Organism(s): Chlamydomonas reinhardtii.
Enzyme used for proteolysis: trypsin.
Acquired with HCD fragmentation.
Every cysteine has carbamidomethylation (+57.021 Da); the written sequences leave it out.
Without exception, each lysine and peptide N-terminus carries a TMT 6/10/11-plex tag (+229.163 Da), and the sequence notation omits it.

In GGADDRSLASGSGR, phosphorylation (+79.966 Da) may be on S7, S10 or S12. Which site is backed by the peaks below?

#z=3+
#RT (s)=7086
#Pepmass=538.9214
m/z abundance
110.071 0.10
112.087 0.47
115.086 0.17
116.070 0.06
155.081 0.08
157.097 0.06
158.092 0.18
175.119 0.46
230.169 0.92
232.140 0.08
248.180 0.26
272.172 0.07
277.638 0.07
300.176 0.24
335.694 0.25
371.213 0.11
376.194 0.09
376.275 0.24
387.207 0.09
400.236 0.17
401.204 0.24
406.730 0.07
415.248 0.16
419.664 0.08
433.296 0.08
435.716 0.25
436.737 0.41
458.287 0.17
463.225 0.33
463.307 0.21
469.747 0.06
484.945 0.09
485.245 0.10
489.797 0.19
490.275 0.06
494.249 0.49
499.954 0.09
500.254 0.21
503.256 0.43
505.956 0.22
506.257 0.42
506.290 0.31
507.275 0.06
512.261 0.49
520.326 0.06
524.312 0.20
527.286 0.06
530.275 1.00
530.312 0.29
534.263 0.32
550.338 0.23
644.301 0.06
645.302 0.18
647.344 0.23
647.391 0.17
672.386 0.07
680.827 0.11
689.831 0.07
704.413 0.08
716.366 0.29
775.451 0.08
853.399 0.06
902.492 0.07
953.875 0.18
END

Ion(s) y5 at 463.225, y6 at 534.263 and y7 at 647.344: match for S7, no match for S10. The evidence from y5 at 463.225, y6 at 534.263 and y7 at 647.344 fits S7 and not S12. GGADDRS(ph)LASGSGR, with S7 as the site.

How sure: almost certain, 99%
Ion assignments: {"y1": 175.119, "y2": 232.140, "y4": 376.194, "y5": 463.225, "y6": 534.263, "y7": 647.344, "b3": 415.248, "b4": 530.275, "b5": 645.302, "b6++": 401.204, "y1-NH3": 158.092, "y8-H3PO4": 716.366, "y9-H3PO4++": 436.737, "y10-H3PO4++": 494.249, "b4-H2O": 512.261, "b7-H3PO4++": 435.716, "precursor-H3PO4+++": 506.257, "R-NH3 immonium": 112.087, "cleaved tag": 230.169}